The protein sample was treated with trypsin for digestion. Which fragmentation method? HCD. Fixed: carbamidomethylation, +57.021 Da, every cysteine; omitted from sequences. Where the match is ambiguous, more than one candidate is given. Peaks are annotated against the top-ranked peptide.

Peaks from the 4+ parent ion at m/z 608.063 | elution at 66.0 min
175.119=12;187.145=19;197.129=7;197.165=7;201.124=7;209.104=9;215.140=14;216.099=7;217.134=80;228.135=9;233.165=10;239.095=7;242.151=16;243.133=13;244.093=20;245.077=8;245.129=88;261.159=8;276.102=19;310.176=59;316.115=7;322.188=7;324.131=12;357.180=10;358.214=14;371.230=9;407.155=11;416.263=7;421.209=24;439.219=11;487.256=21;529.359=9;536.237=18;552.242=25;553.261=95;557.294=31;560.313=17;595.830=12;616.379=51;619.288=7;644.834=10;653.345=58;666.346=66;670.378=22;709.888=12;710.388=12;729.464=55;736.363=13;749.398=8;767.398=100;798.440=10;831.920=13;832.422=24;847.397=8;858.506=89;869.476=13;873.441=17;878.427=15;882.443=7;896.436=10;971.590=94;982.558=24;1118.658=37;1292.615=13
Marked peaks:
310.176,y2
439.219,y3
553.261,y4
666.346,y5
767.398,y6
896.436,y7
371.230,b3
557.294,b5
670.378,b6
798.440,b7
869.476,b8
982.558,b9
560.313,b10++
595.830,b11++
653.345,b12++
709.888,b13++
831.920,b15++
882.443,b16++
421.209,y3-H2O
536.237,y4-NH3
878.427,y7-H2O
1292.615,y11-H2O
644.834,b12-NH3++
873.441,b16-H2O++
187.145,TL-CO internal
197.129,TL-H2O internal
209.104,HA internal
215.140,TL internal
216.099,NE-CO internal
228.135,LN internal
242.151,IQ internal
243.133,LE internal
244.093,NE internal
245.077,DE internal
316.115,EGE internal
322.188,AIH internal
324.131,HAD internal
357.180,LNE internal
407.155,NEY internal
710.388,b13++ iso1
832.422,b15++ iso1
ID: KLEGEIQAIHADLDETLNEYK [firm, 99%]
Bonds covered: 16 of 20
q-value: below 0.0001
Neutral mass: 2428.223 Da